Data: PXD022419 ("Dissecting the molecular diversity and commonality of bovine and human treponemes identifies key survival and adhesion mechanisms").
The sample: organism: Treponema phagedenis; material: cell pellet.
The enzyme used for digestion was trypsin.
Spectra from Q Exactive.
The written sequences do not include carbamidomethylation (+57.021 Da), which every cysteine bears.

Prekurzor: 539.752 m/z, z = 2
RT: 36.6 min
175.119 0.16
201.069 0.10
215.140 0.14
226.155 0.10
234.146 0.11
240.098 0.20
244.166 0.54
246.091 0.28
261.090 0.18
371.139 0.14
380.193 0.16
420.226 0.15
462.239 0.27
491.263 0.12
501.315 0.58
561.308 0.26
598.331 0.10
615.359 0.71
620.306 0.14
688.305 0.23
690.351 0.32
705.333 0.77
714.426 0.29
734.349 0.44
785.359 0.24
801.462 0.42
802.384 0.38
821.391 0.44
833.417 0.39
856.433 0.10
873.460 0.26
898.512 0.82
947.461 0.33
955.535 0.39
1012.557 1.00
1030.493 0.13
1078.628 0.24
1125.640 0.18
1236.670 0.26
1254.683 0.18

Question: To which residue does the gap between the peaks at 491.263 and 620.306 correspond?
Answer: The separation is 129.043, consistent with glutamate (E) at residue mass 129.043.

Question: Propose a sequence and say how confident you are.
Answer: MNVNEAWSK (firm)

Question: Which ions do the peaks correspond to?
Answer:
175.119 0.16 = n/a
201.069 0.10 = n/a
215.140 0.14 = n/a
226.155 0.10 = n/a
234.146 0.11 = y2
240.098 0.20 = n/a
244.166 0.54 = n/a
246.091 0.28 = b2
261.090 0.18 = n/a
371.139 0.14 = n/a
380.193 0.16 = n/a
420.226 0.15 = y3
462.239 0.27 = n/a
491.263 0.12 = y4
501.315 0.58 = n/a
561.308 0.26 = n/a
598.331 0.10 = n/a
615.359 0.71 = n/a
620.306 0.14 = y5
688.305 0.23 = n/a
690.351 0.32 = n/a
705.333 0.77 = n/a
714.426 0.29 = n/a
734.349 0.44 = y6
785.359 0.24 = n/a
801.462 0.42 = n/a
802.384 0.38 = n/a
821.391 0.44 = n/a
833.417 0.39 = y7
856.433 0.10 = n/a
873.460 0.26 = n/a
898.512 0.82 = n/a
947.461 0.33 = y8
955.535 0.39 = n/a
1012.557 1.00 = n/a
1030.493 0.13 = n/a
1078.628 0.24 = n/a
1125.640 0.18 = n/a
1236.670 0.26 = n/a
1254.683 0.18 = n/a
Probably co-isolated: GPALHDNPVELGGPSVNPTKR, 4+, precursor 539.54. Ions: 175.119 -> y1; 501.315 -> y4; 615.359 -> y5; 705.333 -> b7; 714.426 -> y6; 801.462 -> y7; 802.384 -> b8; 898.512 -> y8; 955.535 -> y9; 1012.557 -> y10; 1030.493 -> b10; 1125.640 -> y11; 1254.683 -> y12